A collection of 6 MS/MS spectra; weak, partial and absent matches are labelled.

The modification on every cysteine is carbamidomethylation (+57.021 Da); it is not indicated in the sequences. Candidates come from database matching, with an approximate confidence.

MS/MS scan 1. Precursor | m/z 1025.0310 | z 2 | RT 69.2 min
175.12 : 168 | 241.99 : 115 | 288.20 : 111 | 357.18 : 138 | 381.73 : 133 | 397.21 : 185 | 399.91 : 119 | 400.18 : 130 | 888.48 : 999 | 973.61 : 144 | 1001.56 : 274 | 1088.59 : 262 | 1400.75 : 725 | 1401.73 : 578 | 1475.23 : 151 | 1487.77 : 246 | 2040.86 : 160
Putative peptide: VDLSFSPSQSLPASHAHLR - 90%
Monoisotopic mass: 2048.0439 Da
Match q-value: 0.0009
Peak identities: y8+ 888.48; y9+ 1001.56; y10+ 1088.59; y14+ 1487.77; b4-H2O+ 397.21; y1+ 175.12; internal SPSQ 400.18; y2+ 288.20

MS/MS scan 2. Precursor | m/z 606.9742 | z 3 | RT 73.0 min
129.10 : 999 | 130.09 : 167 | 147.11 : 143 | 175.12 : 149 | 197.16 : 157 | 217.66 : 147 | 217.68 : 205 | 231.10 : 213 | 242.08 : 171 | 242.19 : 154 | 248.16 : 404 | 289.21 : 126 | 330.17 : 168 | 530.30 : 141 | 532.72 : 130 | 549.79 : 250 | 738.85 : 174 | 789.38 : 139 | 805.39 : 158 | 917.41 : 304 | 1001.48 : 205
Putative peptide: KITEVALM(ox)GHLSCDTK - 90%
Monoisotopic mass: 1817.9016 Da
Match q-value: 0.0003
Peak identities: y1-H2O+ 129.10; y2+ 248.16; y8+ 917.41; y13++ 738.85; internal TEV 330.17; y1-NH3+ 130.09; b2+ 242.19; y1+ 147.11; y14++ 789.38; y9++ 532.72

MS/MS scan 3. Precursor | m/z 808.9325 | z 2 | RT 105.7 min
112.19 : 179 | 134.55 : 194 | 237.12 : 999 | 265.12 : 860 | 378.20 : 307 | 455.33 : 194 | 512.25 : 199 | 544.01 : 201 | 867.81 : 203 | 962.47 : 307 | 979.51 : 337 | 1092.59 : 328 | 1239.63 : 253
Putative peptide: TYLFLQEYLDAIK - 90%
Monoisotopic mass: 1615.8498 Da
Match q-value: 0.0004
Peak identities: a2+ 237.12; b2+ 265.12; y8+ 979.51; y9+ 1092.59; b3+ 378.20; y8-NH3+ 962.47

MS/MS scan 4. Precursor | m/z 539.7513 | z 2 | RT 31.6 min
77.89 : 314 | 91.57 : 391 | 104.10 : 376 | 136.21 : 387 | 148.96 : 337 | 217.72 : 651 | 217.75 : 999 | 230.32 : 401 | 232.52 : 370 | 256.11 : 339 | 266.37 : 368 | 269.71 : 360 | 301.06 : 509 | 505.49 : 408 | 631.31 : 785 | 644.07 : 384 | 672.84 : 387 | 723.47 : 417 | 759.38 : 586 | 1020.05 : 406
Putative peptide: ATM(ox)QNLNDR - 90%
Monoisotopic mass: 1077.4873 Da
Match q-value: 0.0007
Peak identities: y5+ 631.31; y6+ 759.38

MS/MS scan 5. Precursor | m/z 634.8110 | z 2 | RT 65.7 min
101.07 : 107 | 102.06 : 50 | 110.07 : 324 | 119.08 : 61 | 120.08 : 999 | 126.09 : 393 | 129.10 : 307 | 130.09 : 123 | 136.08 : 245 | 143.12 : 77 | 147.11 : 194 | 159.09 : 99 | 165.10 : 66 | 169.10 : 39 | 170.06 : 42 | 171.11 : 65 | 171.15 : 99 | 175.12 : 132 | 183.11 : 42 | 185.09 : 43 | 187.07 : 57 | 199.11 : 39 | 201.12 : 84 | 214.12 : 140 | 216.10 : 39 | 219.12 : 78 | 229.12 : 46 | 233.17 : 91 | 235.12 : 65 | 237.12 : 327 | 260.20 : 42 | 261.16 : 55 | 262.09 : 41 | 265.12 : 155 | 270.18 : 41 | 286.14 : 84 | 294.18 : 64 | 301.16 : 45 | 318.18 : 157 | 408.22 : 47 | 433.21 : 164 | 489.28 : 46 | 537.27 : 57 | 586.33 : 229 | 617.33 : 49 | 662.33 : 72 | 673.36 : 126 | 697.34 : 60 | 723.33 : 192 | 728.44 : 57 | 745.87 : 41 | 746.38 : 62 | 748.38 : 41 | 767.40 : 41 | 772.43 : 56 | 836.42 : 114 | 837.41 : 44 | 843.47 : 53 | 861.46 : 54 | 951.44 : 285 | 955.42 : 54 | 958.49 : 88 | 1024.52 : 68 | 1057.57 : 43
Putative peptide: AFVDFNEGEIK - 75% or something else - 25%
Peak identities: imm. F 120.08; y1-H2O+ 129.10; y8+ 951.44; y1+ 147.11; b4+ 433.21; b3+ 318.18; y1-NH3+ 130.09; y7+ 836.42; b2+ 219.12; imm. E 102.06; y2+ 260.20

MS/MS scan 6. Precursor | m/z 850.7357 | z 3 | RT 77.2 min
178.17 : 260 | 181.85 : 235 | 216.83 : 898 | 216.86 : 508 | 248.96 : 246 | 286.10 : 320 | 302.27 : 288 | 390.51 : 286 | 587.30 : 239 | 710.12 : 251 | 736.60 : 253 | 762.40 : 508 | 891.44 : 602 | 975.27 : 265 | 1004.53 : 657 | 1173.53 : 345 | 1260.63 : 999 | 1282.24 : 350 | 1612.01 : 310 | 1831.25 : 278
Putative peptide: DSCKGDSGGPLVCGGVLEGVVTSGSR - 60% or something else - 40%
Peak identities: y10+ 1004.53; y9+ 891.44; y8+ 762.40; b12+ 1173.53

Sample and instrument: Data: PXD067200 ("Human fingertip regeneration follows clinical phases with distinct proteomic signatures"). Sampled organism(s): Homo sapiens. Human fingertip amputations were treated with a silicone finger cap with a reservoir from which wound fluid was collected at regular intervals during regeneration. Wound fluid proteomes were profiled by gel-based LC-MS/MS to characterize four clinically defined regeneration phases (coagulation, hypergranulation, proliferation, epithelialization). Each wound fluid sample was separated on a gel and cut into several regions that were measured separately. Wound fluid proteins separated by gel; gel regions excised, reduced, alkylated, in-gel trypsin digested; retention time peptide standards spiked; nano-LC with trap column, 90 min gradient; Q Exactive HF data-dependent acquisition, label-free. Enzyme: trypsin. For these measurements the instrument was Q Exactive HF.